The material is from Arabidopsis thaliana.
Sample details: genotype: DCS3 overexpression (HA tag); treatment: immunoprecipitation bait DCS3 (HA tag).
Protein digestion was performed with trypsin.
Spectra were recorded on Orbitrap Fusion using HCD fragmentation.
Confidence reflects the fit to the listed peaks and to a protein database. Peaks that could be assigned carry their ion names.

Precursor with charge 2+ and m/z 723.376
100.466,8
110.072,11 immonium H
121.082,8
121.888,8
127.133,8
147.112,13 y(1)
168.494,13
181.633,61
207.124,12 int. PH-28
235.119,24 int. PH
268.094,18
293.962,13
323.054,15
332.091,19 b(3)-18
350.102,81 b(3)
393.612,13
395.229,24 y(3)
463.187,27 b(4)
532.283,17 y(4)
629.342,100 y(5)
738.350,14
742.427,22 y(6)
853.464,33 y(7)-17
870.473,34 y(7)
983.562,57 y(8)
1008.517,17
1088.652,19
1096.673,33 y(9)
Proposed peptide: DSM(ox)LLQLPHFTK (confidence 99%)
Chemical formula: C65H104N16O19S
Calculated mass: 1444.7384 Da
Bond coverage: 8 of 11
Order taken from the database: D1-M3, F10-T11